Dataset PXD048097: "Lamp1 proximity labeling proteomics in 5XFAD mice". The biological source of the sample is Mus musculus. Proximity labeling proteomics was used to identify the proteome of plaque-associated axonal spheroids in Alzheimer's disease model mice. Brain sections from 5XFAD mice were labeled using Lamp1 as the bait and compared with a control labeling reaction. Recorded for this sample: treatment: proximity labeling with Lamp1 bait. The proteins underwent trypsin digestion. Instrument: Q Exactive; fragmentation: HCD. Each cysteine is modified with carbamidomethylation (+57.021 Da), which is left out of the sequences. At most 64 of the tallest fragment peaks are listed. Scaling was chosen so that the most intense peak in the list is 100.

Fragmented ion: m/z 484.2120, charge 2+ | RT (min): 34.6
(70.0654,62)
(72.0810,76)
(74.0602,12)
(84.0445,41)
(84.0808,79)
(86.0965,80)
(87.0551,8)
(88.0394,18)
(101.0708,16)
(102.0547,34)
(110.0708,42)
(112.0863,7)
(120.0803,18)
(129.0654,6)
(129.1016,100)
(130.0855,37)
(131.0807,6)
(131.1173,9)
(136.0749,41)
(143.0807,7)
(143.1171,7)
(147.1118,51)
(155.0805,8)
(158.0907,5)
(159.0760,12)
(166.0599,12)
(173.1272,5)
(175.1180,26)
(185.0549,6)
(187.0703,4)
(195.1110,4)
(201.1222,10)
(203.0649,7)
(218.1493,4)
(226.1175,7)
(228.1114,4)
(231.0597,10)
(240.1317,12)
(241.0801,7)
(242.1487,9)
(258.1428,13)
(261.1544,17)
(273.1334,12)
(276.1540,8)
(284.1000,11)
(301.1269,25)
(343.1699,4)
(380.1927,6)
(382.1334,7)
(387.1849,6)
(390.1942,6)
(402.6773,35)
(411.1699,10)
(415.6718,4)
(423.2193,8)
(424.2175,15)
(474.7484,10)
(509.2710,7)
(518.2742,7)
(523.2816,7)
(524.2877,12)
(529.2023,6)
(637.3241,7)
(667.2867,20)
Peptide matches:
#1 YHEDFEK [firm, 99%]
Mods: none | Monoisotopic mass: 966.4083 Da | Bond coverage: 5 of 6 | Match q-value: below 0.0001 | Precursor neutral mass: 966.409 Da | Residues whose order the peaks leave open: E3-D4
Marked peaks:
129.10  y1-H2O
84.08  K-NH3 immonium
147.11  y1
110.07  H immonium
136.07  Y immonium
84.04  E-H2O immonium
130.09  y1-NH3
402.68  y6++
102.05  E immonium
301.13  b2
667.29  y5
88.04  D immonium
120.08  F immonium
258.14  y2-H2O
273.13  a2
276.15  y2
423.22  y3
382.13  internal HED
529.20  internal HEDF